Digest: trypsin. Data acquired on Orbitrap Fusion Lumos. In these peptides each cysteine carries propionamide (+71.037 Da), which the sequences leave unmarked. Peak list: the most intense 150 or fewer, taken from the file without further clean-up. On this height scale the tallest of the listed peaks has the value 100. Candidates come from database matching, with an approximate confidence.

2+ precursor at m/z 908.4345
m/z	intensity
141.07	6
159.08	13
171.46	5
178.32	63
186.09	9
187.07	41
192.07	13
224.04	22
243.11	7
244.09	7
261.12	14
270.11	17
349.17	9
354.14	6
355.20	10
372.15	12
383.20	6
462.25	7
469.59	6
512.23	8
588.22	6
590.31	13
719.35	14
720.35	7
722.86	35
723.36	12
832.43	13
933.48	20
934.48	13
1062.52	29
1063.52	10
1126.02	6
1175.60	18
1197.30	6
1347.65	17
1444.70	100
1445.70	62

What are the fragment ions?
* 1444.70 = y12
* 1445.70 = y12 isotope
* 187.07 = b2
* 722.86 = y12^2+
* 1062.52 = y8
* 933.48 = y7
* 1175.60 = y9
* 270.11 = internal PGD
* 1347.65 = y11
* 719.35 = y5
* 934.48 = y7 isotope
* 159.08 = a2
* 832.43 = y6
* 590.31 = y4
* 723.36 = y12^2+ isotope
* 372.15 = b4
* 1063.52 = y8 isotope
* 186.09 = internal GQ
* 349.17 = y2
* 512.23 = internal PGDIE
* 462.25 = y3
* 720.35 = y5 isotope
* 244.09 = b3
* 354.14 = b4-18

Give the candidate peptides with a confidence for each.
GEGQPGDIETLEQLCR (prob. 99%)

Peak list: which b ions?
b2, b3 and b4.